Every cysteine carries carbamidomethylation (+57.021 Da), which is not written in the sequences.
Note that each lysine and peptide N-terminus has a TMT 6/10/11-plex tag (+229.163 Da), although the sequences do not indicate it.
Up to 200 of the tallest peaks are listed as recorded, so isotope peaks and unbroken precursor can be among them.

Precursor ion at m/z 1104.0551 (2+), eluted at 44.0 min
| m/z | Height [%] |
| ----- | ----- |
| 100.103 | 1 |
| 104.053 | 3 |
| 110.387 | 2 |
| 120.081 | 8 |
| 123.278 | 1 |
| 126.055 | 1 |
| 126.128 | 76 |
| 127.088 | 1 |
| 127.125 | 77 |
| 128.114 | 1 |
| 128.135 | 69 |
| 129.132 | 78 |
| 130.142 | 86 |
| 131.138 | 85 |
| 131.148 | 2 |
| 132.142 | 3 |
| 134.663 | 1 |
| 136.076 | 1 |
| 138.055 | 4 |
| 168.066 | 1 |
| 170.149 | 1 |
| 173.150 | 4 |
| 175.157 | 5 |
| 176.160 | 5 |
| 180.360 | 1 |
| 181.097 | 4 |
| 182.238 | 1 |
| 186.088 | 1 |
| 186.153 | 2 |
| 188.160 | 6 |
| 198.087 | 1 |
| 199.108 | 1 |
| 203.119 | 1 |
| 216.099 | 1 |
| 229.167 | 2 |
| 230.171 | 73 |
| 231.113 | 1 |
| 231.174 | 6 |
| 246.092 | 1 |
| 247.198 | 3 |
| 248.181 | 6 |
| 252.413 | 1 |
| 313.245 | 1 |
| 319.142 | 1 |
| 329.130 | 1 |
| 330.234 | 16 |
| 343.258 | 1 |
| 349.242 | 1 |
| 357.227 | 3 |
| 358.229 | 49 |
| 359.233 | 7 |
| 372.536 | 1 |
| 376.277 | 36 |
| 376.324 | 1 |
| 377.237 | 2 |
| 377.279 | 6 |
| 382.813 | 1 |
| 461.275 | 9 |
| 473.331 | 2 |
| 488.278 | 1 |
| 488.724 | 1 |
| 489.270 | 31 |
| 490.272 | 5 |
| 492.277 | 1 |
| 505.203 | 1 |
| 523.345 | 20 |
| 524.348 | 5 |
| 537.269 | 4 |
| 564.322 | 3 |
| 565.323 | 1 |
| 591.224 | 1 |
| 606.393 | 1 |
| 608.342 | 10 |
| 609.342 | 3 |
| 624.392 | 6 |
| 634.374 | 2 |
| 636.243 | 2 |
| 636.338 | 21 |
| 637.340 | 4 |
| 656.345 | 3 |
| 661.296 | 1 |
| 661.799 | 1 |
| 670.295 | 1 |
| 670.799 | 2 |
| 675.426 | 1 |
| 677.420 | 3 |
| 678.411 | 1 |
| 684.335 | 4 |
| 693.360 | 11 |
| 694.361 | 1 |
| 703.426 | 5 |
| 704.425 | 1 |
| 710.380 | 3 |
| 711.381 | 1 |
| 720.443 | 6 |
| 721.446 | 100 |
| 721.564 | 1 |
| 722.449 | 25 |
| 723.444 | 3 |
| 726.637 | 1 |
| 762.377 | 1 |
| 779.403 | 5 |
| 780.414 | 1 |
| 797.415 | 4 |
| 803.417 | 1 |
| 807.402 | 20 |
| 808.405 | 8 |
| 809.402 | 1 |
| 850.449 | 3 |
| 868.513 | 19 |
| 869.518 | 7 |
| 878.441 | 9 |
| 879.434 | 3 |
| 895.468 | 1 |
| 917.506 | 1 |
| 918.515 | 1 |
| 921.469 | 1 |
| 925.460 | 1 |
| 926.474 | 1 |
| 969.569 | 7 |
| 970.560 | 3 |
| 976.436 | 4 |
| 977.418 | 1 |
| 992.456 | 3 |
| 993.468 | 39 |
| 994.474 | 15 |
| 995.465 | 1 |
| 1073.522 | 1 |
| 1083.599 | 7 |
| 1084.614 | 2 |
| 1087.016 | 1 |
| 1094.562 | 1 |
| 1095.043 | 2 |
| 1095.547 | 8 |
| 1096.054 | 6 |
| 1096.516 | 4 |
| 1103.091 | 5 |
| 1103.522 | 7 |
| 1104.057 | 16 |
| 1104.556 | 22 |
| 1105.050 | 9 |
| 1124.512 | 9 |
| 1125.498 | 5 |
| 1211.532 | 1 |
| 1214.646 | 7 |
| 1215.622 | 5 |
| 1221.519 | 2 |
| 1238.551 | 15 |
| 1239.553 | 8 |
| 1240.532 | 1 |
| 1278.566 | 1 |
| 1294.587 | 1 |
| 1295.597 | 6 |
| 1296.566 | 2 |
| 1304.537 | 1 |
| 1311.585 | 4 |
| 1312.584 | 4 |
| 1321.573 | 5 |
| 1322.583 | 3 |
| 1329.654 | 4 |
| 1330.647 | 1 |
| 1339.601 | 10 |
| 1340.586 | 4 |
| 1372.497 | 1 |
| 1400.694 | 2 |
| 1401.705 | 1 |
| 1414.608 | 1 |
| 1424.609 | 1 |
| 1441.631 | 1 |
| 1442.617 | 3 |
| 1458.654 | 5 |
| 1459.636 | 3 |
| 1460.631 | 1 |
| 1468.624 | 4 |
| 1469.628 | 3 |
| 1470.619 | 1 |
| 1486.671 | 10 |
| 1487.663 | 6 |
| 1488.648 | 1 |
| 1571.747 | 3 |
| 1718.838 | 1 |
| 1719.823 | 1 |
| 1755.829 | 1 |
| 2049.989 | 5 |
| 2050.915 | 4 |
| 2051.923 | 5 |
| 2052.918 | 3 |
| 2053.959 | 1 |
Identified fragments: 721.45 y4+, 130.14 reporter ion, 131.14 reporter ion, 129.13 reporter ion, 127.13 reporter ion, 126.13 reporter ion, 230.17 cleaved tag, 128.14 reporter ion, 358.23 b1+, 993.47 b7+, 376.28 y1+, 489.27 b2+, 722.45 y4+ 13C, 1104.56 p++ 13C, 636.34 b3+, 523.35 y2+, 807.40 b5+, 868.51 y5+, 330.23 a1+, 1104.06 p++, 1238.55 b9+, 994.47 b7+ 13C, 693.36 b4+, 1486.67 b11+, 1339.60 b10+, 608.34 a3+, 878.44 b6+, 461.28 a2+, 1105.05 p++ 13C2, 1124.51 b8+, 120.08 Imm-F, 1095.55 p-NH3++, 1239.55 b9+ 13C, 808.41 b5+ 13C, 1214.65 y8+, 1083.60 y7+, 969.57 y6+, 359.23 b1+ 13C, 869.52 y5+ 13C, 1096.05 p-NH3++ 13C, 1487.66 b11+ 13C, 624.39 y3+, 231.17 cleaved tag 13C, 377.28 y1+ 13C, 779.40 a5+, 524.35 y2+ 13C, 490.27 b2+ 13C, 976.44 b7-NH3+, 637.34 b3+ 13C, 1096.52 a8+, 181.10 int(PT-H2O), 850.45 a6+, 132.14 reporter ion 13C, 104.05 Imm-M, 609.34 a3+ 13C, 1221.52 b9-NH3+, 1095.04 p-H2O++, 131.15 reporter ion, 1718.84 y13+, 694.36 b4+ 13C, 199.11 int(PT), 216.10 int(NT), 198.09 int(NT-H2O), 246.09 int(MN), 186.09 int(NA), 809.40 b5+ 13C2, 780.41 a5+ 13C, 319.14 int(FGN)
Proposed peptides:
- QMFGNADMNTFPTFK (prob. 0.99)
Modified residues: only the fixed ones | Elemental formula: C94[13C]8H153N21[15N]2O27S2 | Theoretical neutral mass: 2206.0957 Da | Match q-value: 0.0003 | Protein match: ATP synthase peripheral stalk subunit F6, mitochondrial (ATP5PF, P18859) | Neutral mass: 2206.096 Da | Order not shown by the fragments: none

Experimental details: In terms of species, the sample is from Homo sapiens. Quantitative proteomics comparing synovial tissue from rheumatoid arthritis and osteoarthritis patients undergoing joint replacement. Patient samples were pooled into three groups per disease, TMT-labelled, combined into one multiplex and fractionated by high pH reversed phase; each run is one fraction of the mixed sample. Conditions of this sample: run type: fraction series; material: synovial tissue; mixed groups: rheumatoid arthritis pools and osteoarthritis pools; extract: high pH reversed-phase peptide fraction. Protease used: trypsin. Spectra were recorded on Q Exactive using HCD fragmentation.